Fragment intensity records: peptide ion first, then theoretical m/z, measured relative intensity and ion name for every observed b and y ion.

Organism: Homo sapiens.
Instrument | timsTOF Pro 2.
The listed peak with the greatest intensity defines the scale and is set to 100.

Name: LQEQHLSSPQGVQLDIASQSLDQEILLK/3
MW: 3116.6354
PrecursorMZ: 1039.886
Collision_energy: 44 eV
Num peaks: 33
373.28 80 y3
486.36 70 y4
499.25 60 b4
574.79 82 b10++
615.41 27 y5
637.35 41 y11++
652.83 75 b12++
672.87 79 y12++
716.86 79 b13++
743.47 78 y6
749.39 59 b6
773.40 77 b14++
830.92 100 b15++
836.43 72 b7
858.49 41 y7
887.46 58 b16++
922.98 42 b17++
923.46 68 b8
957.03 66 y17++
966.49 77 b18++
971.58 70 y8
1030.52 65 b19++
1058.61 77 y9
1074.04 47 b20++
1098.10 51 y20++
1148.57 6 b10
1186.67 35 y10
1205.59 49 b11
1252.12 94 b23++
1273.70 58 y11
1304.66 26 b12
1316.65 63 b24++
1457.82 41 y13

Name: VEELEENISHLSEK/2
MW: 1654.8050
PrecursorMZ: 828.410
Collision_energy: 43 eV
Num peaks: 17
358.16 85 b3
363.19 69 y3
476.27 92 y4
600.29 100 b5
613.33 51 y5
700.36 74 y6
729.33 68 b6
813.45 38 y7
843.37 42 b7
927.49 57 y8
956.46 20 b8
1043.49 76 b9
1056.53 69 y9
1180.55 37 b10
1185.57 73 y10
1293.63 45 b11
1298.66 55 y11

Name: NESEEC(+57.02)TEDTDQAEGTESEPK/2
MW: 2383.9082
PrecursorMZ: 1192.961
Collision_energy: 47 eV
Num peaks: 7
460.17 19 b4
747.35 44 y7
876.39 82 y8
1190.52 36 y11
1310.43 75 b11
1406.59 100 y13
1638.57 45 b14

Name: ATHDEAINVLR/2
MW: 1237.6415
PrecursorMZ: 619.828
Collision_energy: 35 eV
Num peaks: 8
310.15 78 b3
425.18 100 b4
614.40 36 y5
685.44 87 y6
814.48 41 y7
929.51 34 y8
951.45 51 b9
1066.56 55 y9

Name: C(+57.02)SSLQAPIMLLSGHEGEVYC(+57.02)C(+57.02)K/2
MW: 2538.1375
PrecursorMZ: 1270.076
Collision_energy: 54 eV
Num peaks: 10
576.24 100 b5
630.24 66 y4
647.28 74 b6
729.31 52 y5
857.42 49 b8
1101.54 61 b10
1181.47 55 y9
1214.63 38 b11
1325.52 71 y11
1438.61 59 y12

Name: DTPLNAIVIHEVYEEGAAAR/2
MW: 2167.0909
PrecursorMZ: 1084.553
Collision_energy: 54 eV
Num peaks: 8
314.13 100 b3
574.29 70 y6
612.30 96 b6
725.38 46 b7
824.45 52 b8
866.40 62 y8
1074.59 80 b10
1094.51 58 y10

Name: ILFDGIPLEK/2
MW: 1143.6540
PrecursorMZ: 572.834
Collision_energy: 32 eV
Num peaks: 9
486.29 100 y4
489.27 34 b4
546.29 18 b5
599.38 20 y5
656.40 17 y6
756.43 24 b7
771.42 75 y7
918.49 26 y8
1031.58 16 y9

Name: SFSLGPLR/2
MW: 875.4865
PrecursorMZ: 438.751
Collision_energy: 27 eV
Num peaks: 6
235.11 27 b2
322.14 26 b3
385.26 52 y3
442.28 86 y4
555.36 83 y5
642.39 100 y6

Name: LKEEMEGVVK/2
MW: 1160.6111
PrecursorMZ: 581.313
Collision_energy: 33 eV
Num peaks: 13
242.19 28 b2
246.18 42 y2
371.23 32 b3
402.27 64 y4
531.31 22 y5
631.31 59 b5
662.35 66 y6
760.35 24 b6
791.40 31 y7
817.38 37 b7
916.44 30 b8
920.44 100 y8
1048.53 36 y9